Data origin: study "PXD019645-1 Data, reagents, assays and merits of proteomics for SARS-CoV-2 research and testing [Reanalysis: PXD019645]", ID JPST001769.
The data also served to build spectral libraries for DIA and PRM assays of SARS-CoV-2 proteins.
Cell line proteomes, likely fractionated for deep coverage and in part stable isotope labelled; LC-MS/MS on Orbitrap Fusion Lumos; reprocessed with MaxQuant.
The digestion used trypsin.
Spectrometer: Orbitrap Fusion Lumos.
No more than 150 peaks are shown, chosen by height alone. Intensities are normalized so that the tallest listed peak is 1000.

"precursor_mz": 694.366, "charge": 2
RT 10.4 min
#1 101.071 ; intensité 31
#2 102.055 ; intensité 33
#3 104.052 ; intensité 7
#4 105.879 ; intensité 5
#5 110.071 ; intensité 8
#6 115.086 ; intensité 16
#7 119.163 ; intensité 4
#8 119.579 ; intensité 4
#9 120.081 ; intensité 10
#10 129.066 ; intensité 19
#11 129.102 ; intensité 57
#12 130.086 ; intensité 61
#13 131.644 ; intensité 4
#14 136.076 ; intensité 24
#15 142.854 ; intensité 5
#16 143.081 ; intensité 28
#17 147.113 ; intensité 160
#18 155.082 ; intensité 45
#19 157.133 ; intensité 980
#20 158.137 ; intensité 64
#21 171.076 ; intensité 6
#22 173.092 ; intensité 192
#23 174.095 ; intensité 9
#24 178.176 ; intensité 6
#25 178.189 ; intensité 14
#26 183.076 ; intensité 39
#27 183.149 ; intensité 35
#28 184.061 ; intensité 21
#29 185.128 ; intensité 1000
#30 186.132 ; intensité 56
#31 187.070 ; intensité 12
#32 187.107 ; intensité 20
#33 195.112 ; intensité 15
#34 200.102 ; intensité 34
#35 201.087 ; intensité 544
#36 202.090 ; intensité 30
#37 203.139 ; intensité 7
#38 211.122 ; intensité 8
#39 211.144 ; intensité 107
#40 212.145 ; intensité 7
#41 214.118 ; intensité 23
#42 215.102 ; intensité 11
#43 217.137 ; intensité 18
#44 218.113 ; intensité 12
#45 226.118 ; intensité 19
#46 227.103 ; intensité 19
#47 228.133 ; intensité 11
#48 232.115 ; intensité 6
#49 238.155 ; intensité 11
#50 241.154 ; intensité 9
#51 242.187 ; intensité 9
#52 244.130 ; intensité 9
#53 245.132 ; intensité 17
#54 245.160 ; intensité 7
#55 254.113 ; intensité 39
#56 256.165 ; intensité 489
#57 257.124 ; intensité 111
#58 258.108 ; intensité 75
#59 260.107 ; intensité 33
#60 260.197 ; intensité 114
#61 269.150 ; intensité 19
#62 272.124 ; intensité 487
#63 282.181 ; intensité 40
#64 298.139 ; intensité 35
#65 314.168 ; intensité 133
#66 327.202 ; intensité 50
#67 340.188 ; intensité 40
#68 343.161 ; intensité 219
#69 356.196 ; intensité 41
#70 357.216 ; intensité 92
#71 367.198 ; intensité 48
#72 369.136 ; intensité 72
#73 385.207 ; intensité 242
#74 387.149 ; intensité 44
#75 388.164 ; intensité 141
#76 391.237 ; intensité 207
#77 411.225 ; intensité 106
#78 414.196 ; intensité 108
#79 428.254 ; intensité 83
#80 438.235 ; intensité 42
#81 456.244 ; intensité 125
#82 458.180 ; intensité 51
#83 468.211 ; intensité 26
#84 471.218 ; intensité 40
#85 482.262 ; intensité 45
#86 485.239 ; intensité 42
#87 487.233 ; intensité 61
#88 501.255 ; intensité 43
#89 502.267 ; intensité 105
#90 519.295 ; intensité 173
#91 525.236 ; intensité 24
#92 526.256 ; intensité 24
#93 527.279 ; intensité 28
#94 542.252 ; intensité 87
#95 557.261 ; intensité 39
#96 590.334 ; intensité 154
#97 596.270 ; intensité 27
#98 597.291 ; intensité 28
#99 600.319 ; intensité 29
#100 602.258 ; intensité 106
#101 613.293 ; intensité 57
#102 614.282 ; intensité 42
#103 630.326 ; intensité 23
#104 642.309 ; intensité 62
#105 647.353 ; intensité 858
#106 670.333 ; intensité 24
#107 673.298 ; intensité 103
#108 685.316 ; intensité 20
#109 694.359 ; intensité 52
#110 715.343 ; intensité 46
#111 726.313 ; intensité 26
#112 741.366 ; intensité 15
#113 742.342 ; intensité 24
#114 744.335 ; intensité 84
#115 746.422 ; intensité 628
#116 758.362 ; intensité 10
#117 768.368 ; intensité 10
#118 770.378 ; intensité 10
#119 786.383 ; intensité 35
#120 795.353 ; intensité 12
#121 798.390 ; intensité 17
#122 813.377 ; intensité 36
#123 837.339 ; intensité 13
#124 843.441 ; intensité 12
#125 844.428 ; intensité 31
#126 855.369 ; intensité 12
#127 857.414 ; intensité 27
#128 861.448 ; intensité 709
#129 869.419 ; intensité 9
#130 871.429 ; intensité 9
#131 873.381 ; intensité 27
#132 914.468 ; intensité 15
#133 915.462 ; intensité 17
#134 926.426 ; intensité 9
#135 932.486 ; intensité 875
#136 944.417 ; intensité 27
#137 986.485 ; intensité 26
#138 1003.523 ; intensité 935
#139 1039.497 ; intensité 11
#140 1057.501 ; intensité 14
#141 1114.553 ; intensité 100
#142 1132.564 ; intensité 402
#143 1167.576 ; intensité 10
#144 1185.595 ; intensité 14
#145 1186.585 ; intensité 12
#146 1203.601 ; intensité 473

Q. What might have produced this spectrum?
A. ALAEAADVGAQMIK
How sure: confident, 99%
Alternative assignments: -

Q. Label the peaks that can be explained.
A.
* 101.07 = imm Q
* 102.06 = imm E
* 104.05 = imm M
* 115.09 = internal AA-CO
* 129.07 = internal GA
* 129.10 = y1-H2O+
* 130.09 = y1-NH3+
* 143.08 = internal AA
* 147.11 = y1+
* 157.13 = a2+
* 158.14 = a2+ 13C
* 173.09 = internal AE-CO
* 174.10 = internal AE-CO 13C
* 183.08 = internal AE-H2O
* 185.13 = b2+
* 186.13 = b2+ 13C
* 187.07 = internal AD
* 187.11 = internal DV-CO
* 200.10 = internal AQ
* 201.09 = internal AE
* 202.09 = internal AE 13C
* 215.10 = internal DV
* 217.14 = internal MI-CO
* 228.13 = internal VGA
* 238.16 = b3-H2O+
* 242.19 = y2-H2O+
* 245.13 = internal MI
* 254.11 = internal AEA-H2O
* 256.17 = b3+
* 257.12 = internal GAQ
* 258.11 = internal AAD
* 260.11 = internal QM
* 260.20 = y2+
* 272.12 = internal AEA
* 314.17 = internal LAE
* 343.16 = internal AEAA
* 367.20 = b4-H2O+
* 385.21 = b4+
* 387.15 = internal EAAD
* 388.16 = internal GAQM
* 391.24 = y3+
* 438.24 = b5-H2O+
* 456.24 = b5+
* 502.27 = y10++
* 519.30 = y4+
* 527.28 = b6+
* 590.33 = y5+
* 630.33 = y6-NH3+
* 642.31 = b7+
* 647.35 = y6+
* 746.42 = y7+
* 798.39 = b9+
* 843.44 = y8-H2O+
* 844.43 = y8-NH3+
* 861.45 = y8+
* 914.47 = y9-H2O+
* 915.46 = y9-NH3+
* 932.49 = y9+
* 1003.52 = y10+
* 1114.55 = y11-H2O+
* 1132.56 = y11+
* 1185.60 = y12-H2O+
* 1203.60 = y12+

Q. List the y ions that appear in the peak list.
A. y1, y2, y3, y4, y5, y6, y7, y8, y9, y10, y11 and y12.

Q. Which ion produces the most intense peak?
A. The peak at m/z 185.128 is assigned to b2+, which represents the first 2 residues (AL), charge 1+.